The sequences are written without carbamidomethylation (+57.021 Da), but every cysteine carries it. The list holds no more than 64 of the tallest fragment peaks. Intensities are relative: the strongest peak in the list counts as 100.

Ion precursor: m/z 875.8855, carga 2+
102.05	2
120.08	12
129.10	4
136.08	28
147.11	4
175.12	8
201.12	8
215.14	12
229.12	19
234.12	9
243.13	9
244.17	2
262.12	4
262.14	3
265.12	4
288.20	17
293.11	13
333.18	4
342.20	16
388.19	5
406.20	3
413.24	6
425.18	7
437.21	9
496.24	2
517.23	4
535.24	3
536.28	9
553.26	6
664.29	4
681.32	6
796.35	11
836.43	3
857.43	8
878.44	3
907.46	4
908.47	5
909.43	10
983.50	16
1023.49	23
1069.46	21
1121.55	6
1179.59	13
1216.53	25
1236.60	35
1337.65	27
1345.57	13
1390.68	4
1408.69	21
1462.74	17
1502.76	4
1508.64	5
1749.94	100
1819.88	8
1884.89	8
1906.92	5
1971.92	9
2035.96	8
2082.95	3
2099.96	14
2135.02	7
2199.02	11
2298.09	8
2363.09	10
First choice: ELYEFCLDQGYADK
Conf.: 99%
Molecular formula: C78H111N17O27S
Calculated monoisotopic mass: 1749.7556 Da
Precursor mass error: +0.5 ppm
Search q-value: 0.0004
Fragment annotation:
| m/z | ion |
|---|---|
| 102.05 | a1 |
| 120.08 | Imm-F |
| 129.10 | y1-H2O |
| 136.08 | Imm-Y |
| 147.11 | y1 |
| 215.14 | a2 |
| 243.13 | b2 |
| 262.14 | y2 |
| 333.18 | y3 |
| 388.19 | b3-H2O |
| 406.20 | b3 |
| 496.24 | y4 |
| 517.23 | b4-H2O |
| 535.24 | b4 |
| 553.26 | y5 |
| 664.29 | b5-H2O |
| 681.32 | y6 |
| 796.35 | y7 |
| 909.43 | y8 |
| 1069.46 | y9 |
| 1216.53 | y10 |
| 1345.57 | y11 |
| 1508.64 | y12 |

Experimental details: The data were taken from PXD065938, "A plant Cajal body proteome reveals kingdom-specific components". The biological material was derived from Nicotiana benthamiana. Experimental condition: material: leaf nuclear fractions and isolated Cajal bodies; extract: fluorescence-activated sorted nuclei and particles, crosslink reversed; method: label-free, Orbitrap Exploris 480, top20 HCD; pooled peak list. Enzyme used for proteolysis: trypsin. Processing: isotope clusters collapsed and converted to charge 1; other peaks left as measured.